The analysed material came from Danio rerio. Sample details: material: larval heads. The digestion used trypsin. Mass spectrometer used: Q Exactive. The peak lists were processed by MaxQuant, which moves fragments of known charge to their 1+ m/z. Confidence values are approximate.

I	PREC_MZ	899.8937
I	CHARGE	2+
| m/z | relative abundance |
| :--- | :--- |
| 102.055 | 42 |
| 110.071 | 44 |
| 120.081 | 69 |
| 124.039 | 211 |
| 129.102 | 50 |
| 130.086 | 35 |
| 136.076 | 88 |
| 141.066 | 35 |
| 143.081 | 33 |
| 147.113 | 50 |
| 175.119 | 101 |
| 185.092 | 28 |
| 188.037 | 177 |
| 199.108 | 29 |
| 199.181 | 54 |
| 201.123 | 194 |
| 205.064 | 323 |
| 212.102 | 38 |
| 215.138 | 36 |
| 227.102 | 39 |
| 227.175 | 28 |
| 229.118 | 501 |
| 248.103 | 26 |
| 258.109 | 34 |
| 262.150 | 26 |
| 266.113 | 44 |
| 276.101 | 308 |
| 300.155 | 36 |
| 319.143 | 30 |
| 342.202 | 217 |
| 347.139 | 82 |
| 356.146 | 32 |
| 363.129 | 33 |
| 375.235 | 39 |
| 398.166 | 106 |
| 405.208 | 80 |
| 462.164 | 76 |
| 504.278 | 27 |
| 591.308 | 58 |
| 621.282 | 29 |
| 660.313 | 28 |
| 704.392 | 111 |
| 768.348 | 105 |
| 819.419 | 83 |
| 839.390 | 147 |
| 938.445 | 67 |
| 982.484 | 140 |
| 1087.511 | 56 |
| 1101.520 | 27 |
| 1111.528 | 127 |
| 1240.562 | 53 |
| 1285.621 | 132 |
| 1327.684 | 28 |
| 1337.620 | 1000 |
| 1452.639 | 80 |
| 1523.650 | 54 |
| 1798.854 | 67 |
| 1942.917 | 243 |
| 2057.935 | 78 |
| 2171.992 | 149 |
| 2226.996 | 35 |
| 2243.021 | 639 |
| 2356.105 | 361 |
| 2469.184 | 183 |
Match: GM[+15.9949]AADPEEYDLSELSR
Confidence in the match: near certain
Alternative assignments: nothing close
Mods: oxidation on M2
Share of listed intensity explained: 41%
Cleavages seen: 14 of 15
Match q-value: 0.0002
Source protein: P450 (Cytochrome) oxidoreductase b isoform X1 (porb, A0AC58HA80)
Position in protein: 103-118
Protein's organism: Danio rerio
Precursor neutral mass: 1797.773 Da
Residues the ladder does not order: G1-M2
Peak labels: y1 +R (175.119), y2 +S (262.150), y3 +L (375.235), y4 +E (504.278), y5 +S (591.308), y6 +L (704.392), y7 +D (819.419), y8 +Y (982.484), y9 +E (1111.528), y10 +E (1240.562), y11 +P (1337.620), y12 +D (1452.639), b2 +GM[+15.9949] (205.064), b3 +A (276.101), b4 +A (347.139), b5 +D (462.164), y11-H2O(2+) (660.313), b2-CH4SO (141.066), b3-CH4SO (212.102), b5-CH4SO (398.166), a3 (248.103), a4 (319.143), internal-AAD (258.109), internal-PEE (356.146), immonium E (102.055), immonium Y (136.076)